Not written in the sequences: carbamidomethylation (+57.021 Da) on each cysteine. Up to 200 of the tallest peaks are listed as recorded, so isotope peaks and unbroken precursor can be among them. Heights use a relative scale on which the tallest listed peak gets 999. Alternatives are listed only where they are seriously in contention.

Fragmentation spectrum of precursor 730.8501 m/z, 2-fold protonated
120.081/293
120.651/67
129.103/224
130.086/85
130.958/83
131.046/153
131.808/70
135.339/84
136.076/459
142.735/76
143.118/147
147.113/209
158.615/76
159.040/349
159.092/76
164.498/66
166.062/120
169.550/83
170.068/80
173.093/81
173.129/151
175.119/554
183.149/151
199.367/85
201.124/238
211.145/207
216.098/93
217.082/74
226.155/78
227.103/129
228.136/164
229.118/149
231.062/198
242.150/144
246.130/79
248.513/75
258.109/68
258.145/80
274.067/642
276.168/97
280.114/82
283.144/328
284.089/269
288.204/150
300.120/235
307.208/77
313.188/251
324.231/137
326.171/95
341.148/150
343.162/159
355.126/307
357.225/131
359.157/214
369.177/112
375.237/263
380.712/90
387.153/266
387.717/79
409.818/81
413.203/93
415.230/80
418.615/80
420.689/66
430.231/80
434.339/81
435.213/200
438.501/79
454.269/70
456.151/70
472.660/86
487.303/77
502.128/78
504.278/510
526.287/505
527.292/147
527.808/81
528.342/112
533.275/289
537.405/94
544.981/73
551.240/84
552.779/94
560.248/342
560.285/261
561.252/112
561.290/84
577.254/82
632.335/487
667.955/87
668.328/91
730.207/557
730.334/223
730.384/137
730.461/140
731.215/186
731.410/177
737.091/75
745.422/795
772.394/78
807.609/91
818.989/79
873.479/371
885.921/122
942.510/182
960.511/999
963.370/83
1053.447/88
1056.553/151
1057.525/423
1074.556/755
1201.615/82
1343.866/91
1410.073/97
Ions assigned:
175.119,y(1)
288.204,y(2)
375.237,y(3)
504.278,y(4)
632.335,y(5)
745.422,y(6)
873.479,y(7)
960.511,y(8)
1074.556,y(9)
159.040,b(1)
274.067,b(2)
387.153,b(3)
357.225,y(3)-H2O
1056.553,y(9)-H2O
1057.525,y(9)-NH3
131.046,a(1)
359.157,a(3)
173.129,internal SL-CO
201.124,internal SL
216.098,internal SQ
217.082,internal ES
228.136,internal LN
229.118,internal DL
242.150,internal QL
258.109,internal QE
343.162,internal DLN
Peptide: [+43.0058]-DDLNSQLQESLR
Certainty: 0.99
Mods: carbamylation on the N-terminus | Calculated monoisotopic mass: 1459.6903 Da | Error: -3.2 ppm | Share of listed intensity explained: 41% | Cleavages seen: 11 of 11 | Protein match: GRIP1-associated protein 1 (GRIPAP1, Q4V328) | Location: 385-396 | Precursor neutral mass: 1459.686 Da

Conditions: The sample originates from Homo sapiens. Sample conditions: clinical group: histologically normal; time: adult; material: monocytes; extract: basic reversed-phase peptide fractionation; method: basic reversed-phase fractionation, LTQ Orbitrap Elite; fraction: 21. The sample was digested using trypsin. Which fragmentation method? HCD.